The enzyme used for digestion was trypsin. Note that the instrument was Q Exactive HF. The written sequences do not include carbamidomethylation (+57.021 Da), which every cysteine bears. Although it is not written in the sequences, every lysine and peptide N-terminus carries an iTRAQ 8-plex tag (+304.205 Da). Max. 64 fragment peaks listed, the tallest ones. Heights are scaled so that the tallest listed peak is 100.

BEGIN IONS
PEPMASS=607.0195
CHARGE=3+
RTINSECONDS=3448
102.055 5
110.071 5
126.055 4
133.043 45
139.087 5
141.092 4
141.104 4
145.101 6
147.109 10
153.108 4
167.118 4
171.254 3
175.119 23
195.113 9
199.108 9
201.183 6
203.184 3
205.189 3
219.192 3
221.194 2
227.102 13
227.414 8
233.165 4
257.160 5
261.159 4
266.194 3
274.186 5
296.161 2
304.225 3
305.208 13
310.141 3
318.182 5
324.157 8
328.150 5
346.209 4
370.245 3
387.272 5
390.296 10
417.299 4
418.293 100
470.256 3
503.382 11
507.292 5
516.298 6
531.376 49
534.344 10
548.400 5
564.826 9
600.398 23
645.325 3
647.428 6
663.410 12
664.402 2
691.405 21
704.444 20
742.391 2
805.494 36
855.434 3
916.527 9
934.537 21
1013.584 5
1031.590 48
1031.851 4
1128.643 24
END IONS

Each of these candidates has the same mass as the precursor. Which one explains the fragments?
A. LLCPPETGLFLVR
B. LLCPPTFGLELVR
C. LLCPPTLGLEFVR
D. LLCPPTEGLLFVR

The answer is LLCPPETGLFLVR, option A. The number of matched b and y ions is 15 for A, 11 for B, 10 for C and 13 for D.

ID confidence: 99%
Peak labels:
ion	m/z
Imm-E	102.055
Imm-C(cam)	133.043
PP-CO internal	167.118
y1+	175.119
PP internal	195.113
PE-CO internal	199.108
PE internal	227.102
LF-CO internal	233.165
y2-NH3+	257.160
LF internal	261.159
y2+	274.186
PET-H2O internal	310.141
GLF internal	318.182
PPE internal	324.157
PET internal	328.150
y3-NH3+	370.245
y3+	387.272
a1+	390.296
b1+	418.293
a2+	503.382
y9-H2O++	507.292
y9++	516.298
b2+	531.376
y4+	534.344
y10++	564.826
PETGLF internal	645.325
y5+	647.428
a3+	663.410
b3+	691.405
y6+	704.444
y7+	805.494
y8-H2O+	916.527
y8+	934.537
y9-H2O+	1013.584
y9+	1031.590
y10+	1128.643